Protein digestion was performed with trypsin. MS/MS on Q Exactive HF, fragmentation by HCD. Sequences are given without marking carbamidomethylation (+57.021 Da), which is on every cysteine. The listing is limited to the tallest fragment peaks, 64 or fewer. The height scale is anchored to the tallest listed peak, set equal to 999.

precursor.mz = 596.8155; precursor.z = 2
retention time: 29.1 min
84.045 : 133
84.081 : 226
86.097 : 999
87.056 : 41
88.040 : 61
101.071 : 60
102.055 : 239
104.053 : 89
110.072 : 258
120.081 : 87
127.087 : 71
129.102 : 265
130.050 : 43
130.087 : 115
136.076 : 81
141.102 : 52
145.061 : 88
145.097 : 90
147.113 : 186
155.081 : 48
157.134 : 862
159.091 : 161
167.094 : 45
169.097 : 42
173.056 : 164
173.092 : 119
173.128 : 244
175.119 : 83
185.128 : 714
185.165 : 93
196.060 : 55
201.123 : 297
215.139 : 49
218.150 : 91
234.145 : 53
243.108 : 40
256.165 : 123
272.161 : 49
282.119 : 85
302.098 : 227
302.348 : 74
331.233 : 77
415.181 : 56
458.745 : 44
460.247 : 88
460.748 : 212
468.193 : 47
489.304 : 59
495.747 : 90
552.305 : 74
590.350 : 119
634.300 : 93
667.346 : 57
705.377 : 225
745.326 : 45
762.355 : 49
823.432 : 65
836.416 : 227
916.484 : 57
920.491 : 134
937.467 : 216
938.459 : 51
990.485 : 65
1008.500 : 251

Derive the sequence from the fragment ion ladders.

The precursor ion (m/z 596.8155, charge 2+) has a neutral mass of 1191.616 Da.

Starting from water plus a proton (19.018), the y series reads from the C-terminus:
y1 147.113: +128.095 = K
y2 218.150: +71.037 = A
y3 331.233: +113.083 = L/I
y5 489.304: +158.071 = a gap that may be A + S, or G + T (this step gives no order)
y6 590.350: +101.046 = T
y7 705.377: +115.027 = D
y8 836.416: +131.039 = M
y9 937.467: +101.051 = T
y10 1008.500: +71.033 = A
From the end of the y ladder to the whole peptide (MH+): 184.12 = a gap that may be A + L/I (this step gives no order)

b ions read from the N-terminal end; the starting point is a proton (1.007):
b2 185.128: +184.121 = a gap that may be A + L/I (this step gives no order)
b3 256.165: +71.037 = A

Combined: <184.121>ATMDT<158.071>LAK. These steps give only the mass of each gap. I and L are not distinguished.

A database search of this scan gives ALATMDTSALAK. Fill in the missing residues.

AL accounts for the 184.121 gap (calc. 184.121).
SA accounts for the 158.071 gap (calc. 158.069).
The whole peptide comes to 1191.617 Da, against 1191.616 measured.

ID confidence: high
Labelled peaks:
84.08  immonium K-NH3
86.10  immonium L/I
88.04  immonium D
104.05  immonium M
129.10  y1-H2O
130.09  y1-NH3
145.10  AT-CO internal
147.11  y1
155.08  AT-H2O internal
157.13  a2
173.09  AT internal
185.13  b2
201.12  y2-NH3
218.15  y2
256.17  b3
272.16  SAL internal
331.23  y3
489.30  y5
495.75  y10-H2O++
590.35  y6
705.38  y7
836.42  y8
937.47  y9
990.49  y10-H2O
1008.50  y10